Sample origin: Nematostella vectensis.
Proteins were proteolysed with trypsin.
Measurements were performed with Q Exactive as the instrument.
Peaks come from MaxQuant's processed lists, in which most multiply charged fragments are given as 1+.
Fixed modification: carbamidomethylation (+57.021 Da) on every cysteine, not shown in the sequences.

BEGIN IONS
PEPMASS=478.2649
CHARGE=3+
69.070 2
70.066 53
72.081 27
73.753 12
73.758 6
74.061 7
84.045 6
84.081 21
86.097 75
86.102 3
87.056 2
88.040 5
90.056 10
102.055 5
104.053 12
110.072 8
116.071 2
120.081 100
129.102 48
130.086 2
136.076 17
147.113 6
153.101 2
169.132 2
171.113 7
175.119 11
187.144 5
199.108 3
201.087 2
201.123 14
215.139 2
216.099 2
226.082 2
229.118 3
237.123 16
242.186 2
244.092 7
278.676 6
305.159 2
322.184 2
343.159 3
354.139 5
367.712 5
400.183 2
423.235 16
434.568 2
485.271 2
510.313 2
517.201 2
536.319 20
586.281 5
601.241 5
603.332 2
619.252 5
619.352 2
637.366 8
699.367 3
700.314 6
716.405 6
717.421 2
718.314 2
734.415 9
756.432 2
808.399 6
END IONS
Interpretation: IKNEVDPTLTFR (almost certain, 99%)
Formula: C64H105N17O20 | Error: +0.5 ppm | Bond coverage: 8 of 11 | Residues whose order the peaks leave open: I1-K2, N3-E4, V5-D6
Fragment assignments: y1 = 175.119, y2 = 322.184, y3 = 423.235, y4 = 536.319, y5 = 637.366, y6 = 734.415, y6(2+) = 367.712, b2 = 242.186, b4 = 485.271, b6 = 699.367, y2-NH3 = 305.159, y5-H2O = 619.352, y6-H2O = 716.405, PT-CO internal = 171.113, TL-CO internal = 187.144, PT internal = 199.108, EV-CO internal = 201.123, TL internal = 215.139, NE-CO internal = 216.099, NE-H2O internal = 226.082, EV internal = 229.118, NE internal = 244.092, NEV internal = 343.159, Imm-P = 70.066, Imm-V = 72.081, Imm-T = 74.061, Imm-E-H2O = 84.045, Imm-K-NH3 = 84.081, Imm-L/I = 86.097, Imm-N = 87.056, Imm-D = 88.040, Imm-E = 102.055, Imm-F = 120.081